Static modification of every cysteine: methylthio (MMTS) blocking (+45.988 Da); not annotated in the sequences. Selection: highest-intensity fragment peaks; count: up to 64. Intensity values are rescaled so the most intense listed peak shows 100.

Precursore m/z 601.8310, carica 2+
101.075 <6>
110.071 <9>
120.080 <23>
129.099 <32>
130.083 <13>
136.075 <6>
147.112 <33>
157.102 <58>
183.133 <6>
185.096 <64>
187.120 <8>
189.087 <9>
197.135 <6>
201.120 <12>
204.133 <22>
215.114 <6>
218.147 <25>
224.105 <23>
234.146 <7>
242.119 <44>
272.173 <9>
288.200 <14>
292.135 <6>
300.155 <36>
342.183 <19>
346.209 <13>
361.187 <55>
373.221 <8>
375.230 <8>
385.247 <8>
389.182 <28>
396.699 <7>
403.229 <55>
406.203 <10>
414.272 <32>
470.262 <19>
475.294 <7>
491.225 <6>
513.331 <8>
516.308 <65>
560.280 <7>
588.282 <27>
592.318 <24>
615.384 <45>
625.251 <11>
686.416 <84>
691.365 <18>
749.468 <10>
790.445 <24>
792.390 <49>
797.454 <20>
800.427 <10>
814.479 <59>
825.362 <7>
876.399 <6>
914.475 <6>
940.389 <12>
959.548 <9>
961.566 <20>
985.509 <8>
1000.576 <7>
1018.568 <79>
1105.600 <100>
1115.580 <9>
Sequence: PSGFQAVLGGAAK (0.99)
Mods: none; Formula: C54H87N15O16; Theoretical neutral mass: 1201.6455 Da; Explained intensity: 53%; Bond coverage: 11 of 12; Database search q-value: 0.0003; Protein: Aldo_ket_red domain-containing protein (HPBE_LOCUS17382, A0A183G6P2); Location: 2-14; Order not fixed by the main ion series: G3-F4
Ion assignments: {"F immonium": 120.080, "y1": 147.112, "y2-NH3": 201.120, "y2": 218.147, "b3-H2O": 224.105, "y4": 346.209, "a4": 361.187, "b4": 389.182, "y5": 403.229, "y6": 516.308, "a6": 560.280, "b6": 588.282, "y7": 615.384, "y8": 686.416, "y9-NH3": 797.454, "b8": 800.427, "y9": 814.479, "b10": 914.475, "b11": 985.509, "y11": 1018.568, "y12": 1105.600}

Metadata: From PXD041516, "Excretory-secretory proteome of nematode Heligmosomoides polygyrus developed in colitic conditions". The origin of the sample is Heligmosomoides polygyrus bakeri. Conditions of this sample: material: excretory-secretory products; time: L4 stage (6 days post infection). Enzyme used for proteolysis: trypsin. Spectra from LTQ Orbitrap Elite.